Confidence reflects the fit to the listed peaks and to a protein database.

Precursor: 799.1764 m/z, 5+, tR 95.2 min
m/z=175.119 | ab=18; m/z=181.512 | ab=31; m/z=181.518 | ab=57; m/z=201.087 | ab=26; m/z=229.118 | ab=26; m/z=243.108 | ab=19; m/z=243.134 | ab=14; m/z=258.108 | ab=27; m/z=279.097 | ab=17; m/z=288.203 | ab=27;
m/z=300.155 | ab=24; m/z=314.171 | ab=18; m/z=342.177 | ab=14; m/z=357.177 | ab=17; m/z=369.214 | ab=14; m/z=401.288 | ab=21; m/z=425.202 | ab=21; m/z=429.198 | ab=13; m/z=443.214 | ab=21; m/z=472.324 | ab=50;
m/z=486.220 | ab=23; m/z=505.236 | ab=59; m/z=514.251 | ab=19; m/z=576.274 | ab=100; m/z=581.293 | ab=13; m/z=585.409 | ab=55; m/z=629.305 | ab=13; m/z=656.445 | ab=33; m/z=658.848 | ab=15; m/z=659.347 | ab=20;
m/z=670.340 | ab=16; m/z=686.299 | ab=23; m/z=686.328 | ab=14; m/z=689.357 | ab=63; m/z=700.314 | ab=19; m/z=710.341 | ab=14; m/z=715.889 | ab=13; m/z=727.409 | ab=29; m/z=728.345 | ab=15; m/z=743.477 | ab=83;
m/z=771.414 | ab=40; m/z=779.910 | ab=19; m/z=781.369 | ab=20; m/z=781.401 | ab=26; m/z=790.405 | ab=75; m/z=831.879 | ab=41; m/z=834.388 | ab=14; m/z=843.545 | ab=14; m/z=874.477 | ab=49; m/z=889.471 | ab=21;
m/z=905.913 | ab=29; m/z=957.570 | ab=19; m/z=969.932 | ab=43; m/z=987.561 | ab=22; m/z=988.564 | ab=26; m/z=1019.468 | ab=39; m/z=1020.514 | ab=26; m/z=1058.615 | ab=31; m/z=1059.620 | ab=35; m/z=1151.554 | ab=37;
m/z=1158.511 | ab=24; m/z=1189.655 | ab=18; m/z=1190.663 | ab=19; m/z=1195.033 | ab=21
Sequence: LDVGEGNYAKELEEDFEVYDALNQVMMVTLANESR [90%]
Mods: none; Monoisotopic mass: 3990.8503 Da; Share of listed intensity explained: 35%; Bond coverage: 14 of 34; Residues whose order the peaks leave open: L1-D2, V3-E5, G6-D15, F16-E17, Y19-D20, A21-V25, N32-S34
Peak annotations:
* 175.119 = y1
* 229.118 = b2
* 300.155 = internal DAL
* 342.177 = internal NQV
* 505.236 = y4
* 514.251 = b5
* 576.274 = y5
* 689.357 = y6
* 790.405 = y7
* 831.879 = b15 2+
* 889.471 = y8
* 969.932 = b17 2+
* 1019.468 = b18 2+
* 1020.514 = y9
* 1151.554 = y10
* 1158.511 = b20 2+
Probable co-eluting peptide: IRDVGSVFLAEELEGLQELNLDNNMMTDVSALALLR/5 at m/z 798.61, with y2 288.203, y3 401.288, y4 472.324, y5 585.409, y6 656.445, b7 727.409, y7 743.477, b8 874.477, y9 957.570, b9 987.561, y10 1058.615, y11 1189.655

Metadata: This one is from Chlamydomonas reinhardtii. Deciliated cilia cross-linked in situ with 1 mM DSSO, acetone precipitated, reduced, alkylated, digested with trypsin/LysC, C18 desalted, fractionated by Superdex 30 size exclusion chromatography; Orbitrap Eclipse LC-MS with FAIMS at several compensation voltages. Conditions of this sample: strain: CC-4422 (dhc1b-3, mt+); genotype: dhc1b-3 temperature-sensitive dynein-2 heavy chain mutant; material: cilia; treatment: 34 °C for 10 hours, in situ DSSO cross-linking; medium: Tris-acetate-phosphate (TAP); extract: DSSO cross-linked peptides, size exclusion chromatography fraction; fraction: SEC B2. The digestion used trypsin. Measurements were performed with Orbitrap Eclipse as the instrument.